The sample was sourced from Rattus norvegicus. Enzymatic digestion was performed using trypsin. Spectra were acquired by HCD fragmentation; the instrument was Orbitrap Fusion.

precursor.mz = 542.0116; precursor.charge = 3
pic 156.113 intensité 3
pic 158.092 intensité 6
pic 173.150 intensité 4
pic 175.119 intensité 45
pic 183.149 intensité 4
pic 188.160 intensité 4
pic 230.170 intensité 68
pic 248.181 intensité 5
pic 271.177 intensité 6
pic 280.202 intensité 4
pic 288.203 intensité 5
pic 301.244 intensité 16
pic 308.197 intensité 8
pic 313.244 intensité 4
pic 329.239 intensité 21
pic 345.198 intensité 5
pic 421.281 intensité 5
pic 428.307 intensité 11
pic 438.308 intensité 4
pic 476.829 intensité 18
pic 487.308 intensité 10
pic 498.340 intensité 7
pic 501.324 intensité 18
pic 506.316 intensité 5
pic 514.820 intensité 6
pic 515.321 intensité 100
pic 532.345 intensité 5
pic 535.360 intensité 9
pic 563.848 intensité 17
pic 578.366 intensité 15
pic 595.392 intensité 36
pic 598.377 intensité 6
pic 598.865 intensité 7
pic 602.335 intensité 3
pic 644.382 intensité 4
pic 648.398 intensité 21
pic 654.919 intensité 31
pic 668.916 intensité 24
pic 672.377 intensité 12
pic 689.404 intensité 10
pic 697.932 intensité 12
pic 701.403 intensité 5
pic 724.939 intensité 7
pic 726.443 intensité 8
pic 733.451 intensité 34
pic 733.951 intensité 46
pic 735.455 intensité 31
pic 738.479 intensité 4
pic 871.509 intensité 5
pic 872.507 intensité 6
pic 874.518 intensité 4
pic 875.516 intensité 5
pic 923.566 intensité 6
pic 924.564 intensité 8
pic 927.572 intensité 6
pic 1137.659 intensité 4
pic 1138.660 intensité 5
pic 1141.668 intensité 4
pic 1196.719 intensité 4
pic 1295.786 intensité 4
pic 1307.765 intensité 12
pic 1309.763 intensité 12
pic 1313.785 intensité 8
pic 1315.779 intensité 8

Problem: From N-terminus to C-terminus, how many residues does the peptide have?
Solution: Length: 10 residues.

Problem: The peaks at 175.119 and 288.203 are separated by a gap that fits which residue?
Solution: Gap: 113.084 | Match: leucine or isoleucine (L/I) | Residue mass: 113.084

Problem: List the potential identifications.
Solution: [TMT6plex]-VVDEK[TMT6plex]PPIIR
Match probability: 0.99

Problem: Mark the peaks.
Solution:
mz,ion
175.119,y1
288.203,y2
498.340,y4
595.392,y5
476.829,y6 2+
1196.719,y8
598.865,y8 2+
1295.786,y9
648.398,y9 2+
329.239,b1
428.307,b2
672.377,b4
515.321,b5 2+
563.848,b6 2+
668.916,b8 2+
158.092,y1-NH3
271.177,y2-NH3
578.366,y5-NH3
532.345,y7-H2O 2+
506.316,b5-H2O 2+
301.244,a1
644.382,a4
308.197,PPI internal
421.281,PPII internal
487.308,EK[TMT6plex] internal
602.335,DEK[TMT6plex] internal
701.403,VDEK[TMT6plex] internal
230.170,intact tag

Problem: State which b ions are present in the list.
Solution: b1, b2, b4, b5, b6 and b8.

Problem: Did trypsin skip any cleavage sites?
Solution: There are none.

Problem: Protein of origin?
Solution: Apoptotic chromatin condensation inducer in the nucleus (Acin1, E9PST5), residues 320 to 329.

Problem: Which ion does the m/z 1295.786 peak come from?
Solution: m/z 1295.786 is y9: the last 9 residues (VDEKPPIIR), charge 1+.